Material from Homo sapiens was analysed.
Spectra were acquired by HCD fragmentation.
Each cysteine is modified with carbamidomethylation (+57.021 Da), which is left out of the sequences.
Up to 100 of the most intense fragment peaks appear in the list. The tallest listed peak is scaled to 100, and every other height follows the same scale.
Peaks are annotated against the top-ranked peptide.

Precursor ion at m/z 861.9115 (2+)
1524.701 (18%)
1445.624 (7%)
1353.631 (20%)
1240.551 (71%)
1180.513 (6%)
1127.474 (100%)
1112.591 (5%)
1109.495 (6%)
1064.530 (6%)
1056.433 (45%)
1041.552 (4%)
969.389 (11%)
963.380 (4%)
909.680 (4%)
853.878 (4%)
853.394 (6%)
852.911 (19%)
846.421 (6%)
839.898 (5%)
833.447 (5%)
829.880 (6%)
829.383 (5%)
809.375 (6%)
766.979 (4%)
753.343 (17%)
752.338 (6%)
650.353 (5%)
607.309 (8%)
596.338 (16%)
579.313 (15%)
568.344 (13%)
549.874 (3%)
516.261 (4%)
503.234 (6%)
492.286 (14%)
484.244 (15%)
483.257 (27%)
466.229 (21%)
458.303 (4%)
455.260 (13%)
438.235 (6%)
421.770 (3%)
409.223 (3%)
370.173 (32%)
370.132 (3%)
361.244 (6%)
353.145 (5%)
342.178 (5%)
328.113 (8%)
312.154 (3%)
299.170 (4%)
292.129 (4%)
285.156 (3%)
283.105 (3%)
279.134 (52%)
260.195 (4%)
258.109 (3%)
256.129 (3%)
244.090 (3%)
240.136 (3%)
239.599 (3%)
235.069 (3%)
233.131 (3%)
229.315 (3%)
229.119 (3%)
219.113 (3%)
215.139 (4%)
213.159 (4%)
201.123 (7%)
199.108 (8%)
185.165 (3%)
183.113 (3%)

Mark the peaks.
199.108 b2 | 215.139 TL internal | 256.129 b3 | 260.195 y2 | 285.156 GNL internal | 342.178 a4 | 353.145 b4-17 | 361.244 y3 | 370.173 b4 | 455.260 a5 | 466.229 b5-17 | 483.257 b5 | 492.286 y4 | 568.344 a6 | 579.313 b6-17 | 596.338 b6 | 607.309 y5 | 650.353 b7-17 | 809.375 y7 | 852.911 precursor-18^2 | 853.394 precursor-17^2 | 969.389 y8 | 1056.433 y9 | 1127.474 y10 | 1240.551 y11 | 1353.631 y12 | 1445.624 b14-18 | 1524.701 y14

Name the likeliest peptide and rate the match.
PTGNLLASCSDDMTLK [99%]

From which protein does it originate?
F-box-like/WD repeat-containing protein TBL1XR1 (TBL1XR1, Q9BZK7), residues 359 to 374.

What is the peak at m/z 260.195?
m/z: 260.195 | Ion: y2 | Description: the last 2 residues (LK), charge 1+

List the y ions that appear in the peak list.
y2, y3, y4, y5, y7, y8, y9, y10, y11, y12 and y14.